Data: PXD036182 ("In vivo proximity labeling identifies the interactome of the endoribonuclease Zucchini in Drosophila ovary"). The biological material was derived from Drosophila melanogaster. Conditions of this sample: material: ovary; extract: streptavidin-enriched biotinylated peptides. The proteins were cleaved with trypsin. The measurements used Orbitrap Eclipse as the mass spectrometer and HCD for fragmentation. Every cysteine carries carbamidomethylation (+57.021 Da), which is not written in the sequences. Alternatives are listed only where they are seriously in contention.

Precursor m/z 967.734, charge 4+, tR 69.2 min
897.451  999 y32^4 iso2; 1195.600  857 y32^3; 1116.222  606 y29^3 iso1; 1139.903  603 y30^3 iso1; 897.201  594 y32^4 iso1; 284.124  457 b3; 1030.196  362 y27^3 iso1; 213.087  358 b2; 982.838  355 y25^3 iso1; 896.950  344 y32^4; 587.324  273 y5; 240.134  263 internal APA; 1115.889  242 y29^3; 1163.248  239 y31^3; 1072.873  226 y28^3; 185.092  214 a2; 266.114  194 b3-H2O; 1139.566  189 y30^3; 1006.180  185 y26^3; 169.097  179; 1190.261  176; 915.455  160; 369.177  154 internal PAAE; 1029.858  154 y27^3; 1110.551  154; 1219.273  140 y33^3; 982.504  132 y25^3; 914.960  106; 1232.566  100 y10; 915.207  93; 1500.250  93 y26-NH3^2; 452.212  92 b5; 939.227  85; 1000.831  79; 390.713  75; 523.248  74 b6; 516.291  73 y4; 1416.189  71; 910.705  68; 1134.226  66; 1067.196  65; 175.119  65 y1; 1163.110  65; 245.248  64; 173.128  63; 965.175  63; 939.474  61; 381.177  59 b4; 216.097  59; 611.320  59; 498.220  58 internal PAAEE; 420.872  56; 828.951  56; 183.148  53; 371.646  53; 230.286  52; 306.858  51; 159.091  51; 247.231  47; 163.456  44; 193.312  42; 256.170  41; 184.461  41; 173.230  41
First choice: DPAPAAEEAAGGFTKQERAIIRQVEYYFGDANLNR - 0.90
Chemical formula: C170H259N49O55 | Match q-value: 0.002 | Protein match: La protein homolog (La, P40796) | Protein positions: 35-69 | Taxon: Drosophila melanogaster | Observed mass: 3866.907 Da | Residues the ladder does not order: D1-P2, G11-E25, Y26-D30, N32-N34